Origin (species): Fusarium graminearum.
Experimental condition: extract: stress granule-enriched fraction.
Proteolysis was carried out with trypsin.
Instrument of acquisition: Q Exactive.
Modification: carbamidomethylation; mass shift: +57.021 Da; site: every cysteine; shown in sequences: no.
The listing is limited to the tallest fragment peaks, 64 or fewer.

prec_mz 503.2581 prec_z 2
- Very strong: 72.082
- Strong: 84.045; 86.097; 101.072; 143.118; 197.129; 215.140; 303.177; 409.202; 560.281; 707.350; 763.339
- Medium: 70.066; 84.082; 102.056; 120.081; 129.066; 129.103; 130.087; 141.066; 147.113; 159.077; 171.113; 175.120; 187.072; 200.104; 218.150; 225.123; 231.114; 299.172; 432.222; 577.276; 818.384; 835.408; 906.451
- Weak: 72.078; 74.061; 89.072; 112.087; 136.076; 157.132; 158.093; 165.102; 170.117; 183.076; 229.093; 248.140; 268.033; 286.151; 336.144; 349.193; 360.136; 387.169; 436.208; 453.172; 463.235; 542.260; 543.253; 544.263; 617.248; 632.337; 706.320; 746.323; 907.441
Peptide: VAQFQEQR
ID confidence: very high, 99%
Modifications: none | Explained intensity: 53% | Bonds covered: 7 of 7 | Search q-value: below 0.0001 | Species: Gibberella zeae | Residues the ladder does not order: none
Assignments:
ion	m/z
Imm-V	72.082
y5	707.350
Imm-Q	101.072
a2	143.118
y2	303.177
Imm-E-H2O	84.045
y4	560.281
y6-H2O 2+	409.202
y6	835.408
y1	175.120
b2	171.113
y3	432.222
Imm-E	102.056
y6-NH3	818.384
int. AQ	200.104
y7	906.451
b3	299.172
Imm-F	120.081
y4-NH3	543.253
y2-NH3	286.151
Imm-R-NH3	112.087
y1-NH3	158.093